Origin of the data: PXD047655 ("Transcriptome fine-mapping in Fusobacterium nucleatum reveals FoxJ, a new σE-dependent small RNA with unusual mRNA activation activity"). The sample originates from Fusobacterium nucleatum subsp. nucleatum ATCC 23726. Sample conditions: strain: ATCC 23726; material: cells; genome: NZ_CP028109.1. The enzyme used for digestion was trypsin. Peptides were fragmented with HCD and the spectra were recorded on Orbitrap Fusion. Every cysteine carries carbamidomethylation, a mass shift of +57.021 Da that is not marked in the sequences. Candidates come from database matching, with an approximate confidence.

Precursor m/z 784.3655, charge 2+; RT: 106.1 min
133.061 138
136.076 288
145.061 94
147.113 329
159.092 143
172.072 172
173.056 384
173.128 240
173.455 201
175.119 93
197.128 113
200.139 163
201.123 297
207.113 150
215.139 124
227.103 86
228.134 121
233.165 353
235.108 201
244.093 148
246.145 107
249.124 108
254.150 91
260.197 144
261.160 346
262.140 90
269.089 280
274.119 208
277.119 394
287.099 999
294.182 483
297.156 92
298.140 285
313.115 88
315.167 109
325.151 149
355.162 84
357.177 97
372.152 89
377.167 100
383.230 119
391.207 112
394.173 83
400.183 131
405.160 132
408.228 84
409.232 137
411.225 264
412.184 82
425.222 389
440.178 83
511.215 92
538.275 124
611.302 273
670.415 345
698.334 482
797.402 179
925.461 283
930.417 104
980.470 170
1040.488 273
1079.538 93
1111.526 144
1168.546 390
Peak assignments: {"b(3)": 287.099, "y(2)": 294.182, "y(5)": 698.334, "y(11)": 1168.546, "y(3)": 425.222, "b(2)": 173.056, "y(1)": 147.113, "y(8)": 925.461, "b(3)-H2O": 269.089, "y(4)": 611.302, "y(9)": 1040.488, "internal SW": 274.119, "y(6)": 797.402, "internal GN": 172.072, "internal NL-CO": 200.139, "internal GAD": 244.093, "y(10)": 1111.526, "immonium W": 159.092, "internal SWM": 405.160, "b(4)": 400.183, "internal NL": 228.134, "internal GAVS": 315.167, "internal LGAD": 357.177, "a(2)": 145.061, "b(6)-NH3": 511.215, "b(5)-NH3": 440.178}
Proposed sequence: DGNLGADGAVSWMFK
P(correct): 0.99
Modifications: none; Molecular formula: C69H102N18O22S; Calculated monoisotopic mass: 1566.7137 Da; Precursor error: +1.8 ppm; Matched intensity: 52%; Bond coverage: 12 of 14; Protein: Probable transcriptional regulatory protein FN1661 (FN1661, Q8RIE0); Precursor neutral mass: 1566.716 Da; Order taken from the database: D1-G2, G8-A9